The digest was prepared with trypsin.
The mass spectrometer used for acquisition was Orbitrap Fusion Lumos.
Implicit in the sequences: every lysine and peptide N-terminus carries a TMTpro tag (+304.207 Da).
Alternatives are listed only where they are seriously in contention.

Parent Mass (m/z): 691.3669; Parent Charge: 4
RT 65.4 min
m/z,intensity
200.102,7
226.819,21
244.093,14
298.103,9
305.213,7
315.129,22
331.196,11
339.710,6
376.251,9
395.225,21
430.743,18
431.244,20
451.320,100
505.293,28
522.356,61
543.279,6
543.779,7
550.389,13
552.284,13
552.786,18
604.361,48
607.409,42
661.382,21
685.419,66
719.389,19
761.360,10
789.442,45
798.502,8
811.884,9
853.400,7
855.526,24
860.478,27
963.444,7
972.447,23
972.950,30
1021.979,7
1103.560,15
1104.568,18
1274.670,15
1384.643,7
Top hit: ADIDYNTSEAHTTYGVIGVK [almost certain, 99%]
Modified residues: only the fixed ones | Chemical formula: C110[13C]14H194N26[15N]4O40 | Calculated mass: 2761.4420 Da | Explained intensity: 39% | Backbone bonds with an ion: 11 of 19 | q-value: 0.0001 | Measured neutral mass: 2761.438 Da | Order not fixed by the main ion series: D2-I3, Y5-A10, T13-G15
Peak assignments:
451.320 → y1+ +K
550.389 → y2+ +V
607.409 → y3+ +G
376.251 → b1+ +A
604.361 → b3+ +DI
719.389 → b4+ +D
1384.643 → b10+
761.360 → b11++ +H
811.884 → b12++ +T
972.447 → b15++ +TYG
1021.979 → b16++ +V
853.400 → b13-H2O++
963.444 → b15-H2O++
305.213 → tag ion
972.950 → b15++ 13C
Likely co-fragmented peptide: AEVGQAQDLGIYAK/3 at m/z 691.06, with b2+ 505.293, y2+ 522.356, b4+ 661.382, y3+ 685.419, b5+ 789.442, y4+ 798.502, y5+ 855.526, b6+ 860.478, b8+ 1103.560